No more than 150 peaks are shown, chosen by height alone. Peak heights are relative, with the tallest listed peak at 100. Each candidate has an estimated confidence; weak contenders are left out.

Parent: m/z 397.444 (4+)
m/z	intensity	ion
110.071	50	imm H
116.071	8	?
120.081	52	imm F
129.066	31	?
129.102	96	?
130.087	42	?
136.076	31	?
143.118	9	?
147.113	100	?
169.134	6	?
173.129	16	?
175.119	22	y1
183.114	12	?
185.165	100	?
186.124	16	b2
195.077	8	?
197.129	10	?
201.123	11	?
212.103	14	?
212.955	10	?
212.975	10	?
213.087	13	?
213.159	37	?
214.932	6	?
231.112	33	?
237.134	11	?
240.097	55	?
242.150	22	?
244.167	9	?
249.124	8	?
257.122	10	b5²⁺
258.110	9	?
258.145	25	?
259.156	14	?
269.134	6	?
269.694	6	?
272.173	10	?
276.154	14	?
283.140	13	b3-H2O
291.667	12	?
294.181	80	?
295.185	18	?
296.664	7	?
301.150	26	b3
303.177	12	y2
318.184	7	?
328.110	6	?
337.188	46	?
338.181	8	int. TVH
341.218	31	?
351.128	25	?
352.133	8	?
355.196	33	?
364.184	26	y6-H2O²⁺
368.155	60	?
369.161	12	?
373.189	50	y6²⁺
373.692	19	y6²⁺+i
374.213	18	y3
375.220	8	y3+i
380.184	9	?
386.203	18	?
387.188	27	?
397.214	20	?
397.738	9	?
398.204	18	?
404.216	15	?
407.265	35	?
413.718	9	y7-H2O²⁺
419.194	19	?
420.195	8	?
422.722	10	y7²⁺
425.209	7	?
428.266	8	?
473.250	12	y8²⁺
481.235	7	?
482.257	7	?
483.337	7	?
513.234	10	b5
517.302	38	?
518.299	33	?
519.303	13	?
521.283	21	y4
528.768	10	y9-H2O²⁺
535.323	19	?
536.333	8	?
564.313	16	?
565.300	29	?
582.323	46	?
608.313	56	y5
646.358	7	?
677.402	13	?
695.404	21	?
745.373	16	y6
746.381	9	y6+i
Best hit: GKDPDETVHSFAQR
Probability correct: 0.99
Also possible: none close
Mods: none
Formula: C67H103N21O24
Monoisotopic mass: 1585.7485 Da
Intensity explained: 23%
Cleavages seen: 11 of 13
Source protein: Protoporphyrinogen oxidase (PPOX, P56602)
Position in protein: 139-152

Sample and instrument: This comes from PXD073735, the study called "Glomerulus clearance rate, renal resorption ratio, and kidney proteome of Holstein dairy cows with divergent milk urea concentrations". This one is from Bos taurus. Proteolytic enzyme: trypsin. What were the spectra measured on? Q Exactive HF.